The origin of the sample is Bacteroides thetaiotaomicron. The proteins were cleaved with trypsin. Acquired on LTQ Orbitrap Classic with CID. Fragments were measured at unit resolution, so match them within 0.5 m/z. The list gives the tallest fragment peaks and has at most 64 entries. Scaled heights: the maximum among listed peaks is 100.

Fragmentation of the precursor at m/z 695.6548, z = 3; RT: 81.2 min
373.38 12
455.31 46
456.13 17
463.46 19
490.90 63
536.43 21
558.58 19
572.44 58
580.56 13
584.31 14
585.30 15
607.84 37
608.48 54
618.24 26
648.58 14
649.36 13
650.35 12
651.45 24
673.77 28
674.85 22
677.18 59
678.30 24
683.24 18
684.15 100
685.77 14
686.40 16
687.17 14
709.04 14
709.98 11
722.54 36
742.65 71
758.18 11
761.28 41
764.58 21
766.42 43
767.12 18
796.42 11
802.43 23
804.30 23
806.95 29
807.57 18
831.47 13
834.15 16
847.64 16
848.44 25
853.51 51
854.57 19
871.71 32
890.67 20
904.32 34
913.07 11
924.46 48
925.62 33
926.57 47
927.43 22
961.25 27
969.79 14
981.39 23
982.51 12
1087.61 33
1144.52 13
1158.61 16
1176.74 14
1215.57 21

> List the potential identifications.
QSQEEMGHAYAMADYIIK, probability 0.90

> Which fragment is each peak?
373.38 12 y3
455.31 46 unknown
456.13 17 unknown
463.46 19 unknown
490.90 63 b9-H2O++
536.43 21 y4
558.58 19 unknown
572.44 58 b10-H2O++
580.56 13 unknown
584.31 14 b5-H2O
585.30 15 b5-NH3
607.84 37 b11-H2O++
608.48 54 unknown
618.24 26 unknown
648.58 14 y11++
649.36 13 unknown
650.35 12 unknown
651.45 24 y5
673.77 28 unknown
674.85 22 unknown
677.18 59 y12++
678.30 24 unknown
683.24 18 unknown
684.15 100 unknown
685.77 14 unknown
686.40 16 unknown
687.17 14 unknown
709.04 14 unknown
709.98 11 unknown
722.54 36 y6
742.65 71 y13++
758.18 11 unknown
761.28 41 unknown
764.58 21 unknown
766.42 43 b14-H2O++
767.12 18 unknown
796.42 11 unknown
802.43 23 unknown
804.30 23 unknown
806.95 29 y14++
807.57 18 unknown
831.47 13 unknown
834.15 16 unknown
847.64 16 unknown
848.44 25 unknown
853.51 51 y7
854.57 19 y7 iso1
871.71 32 y15++
890.67 20 unknown
904.32 34 unknown
913.07 11 unknown
924.46 48 y8
925.62 33 y8 iso1
926.57 47 unknown
927.43 22 unknown
961.25 27 unknown
969.79 14 unknown
981.39 23 unknown
982.51 12 unknown
1087.61 33 y9
1144.52 13 unknown
1158.61 16 y10
1176.74 14 unknown
1215.57 21 unknown

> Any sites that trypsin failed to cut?
No missed sites.

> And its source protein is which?
Ferritin (KHY35_08085, A0A943DPC8), residues 46 to 63 (other genes whose proteins hold it: 1).

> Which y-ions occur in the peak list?
y3, y4, y5, y6, y7, y8, y9, y10, y11, y12, y13, y14 and y15.